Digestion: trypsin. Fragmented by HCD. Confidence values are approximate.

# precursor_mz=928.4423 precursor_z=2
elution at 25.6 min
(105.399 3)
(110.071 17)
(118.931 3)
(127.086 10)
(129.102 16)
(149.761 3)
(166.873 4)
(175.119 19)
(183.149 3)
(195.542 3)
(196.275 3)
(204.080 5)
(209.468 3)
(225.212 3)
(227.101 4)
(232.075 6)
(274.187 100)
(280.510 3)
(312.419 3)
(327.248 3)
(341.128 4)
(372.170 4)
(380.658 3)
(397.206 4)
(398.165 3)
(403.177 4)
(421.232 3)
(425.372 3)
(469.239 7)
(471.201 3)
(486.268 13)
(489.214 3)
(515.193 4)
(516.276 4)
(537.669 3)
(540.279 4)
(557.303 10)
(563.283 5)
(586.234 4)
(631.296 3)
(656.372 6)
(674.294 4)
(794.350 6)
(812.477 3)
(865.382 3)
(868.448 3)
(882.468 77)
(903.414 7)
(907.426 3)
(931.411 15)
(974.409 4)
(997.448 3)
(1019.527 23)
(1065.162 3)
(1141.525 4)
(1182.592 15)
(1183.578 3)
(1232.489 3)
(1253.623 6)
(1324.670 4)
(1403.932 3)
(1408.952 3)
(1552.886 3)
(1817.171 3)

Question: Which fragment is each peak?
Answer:
y1 +R: 175.119
y2 +V: 274.187
y4 +PD: 486.268
y5 +A: 557.303
y6 +V: 656.372
y8 +PE: 882.468
y9 +H: 1019.527
y10 +Y: 1182.592
y11 +A: 1253.623
y12 +A: 1324.670
b3 +(carb)-AC(cam)K: 403.177
b6 +EAA: 674.294
b8 +YH: 974.409
y4-NH3: 469.239
y5-NH3: 540.279
b4-NH3: 515.193
b5-NH3: 586.234
int. PE: 227.101
int. PEVA: 397.206
int. C(cam)KEA: 489.214
Imm-H: 110.071

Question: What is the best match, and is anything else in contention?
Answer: (carb)-AC(cam)KEAAYHPEVAPDVR (highly likely, 95%)

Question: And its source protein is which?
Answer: Talin-1 (TLN1, Q9Y490), residues 2218 to 2233.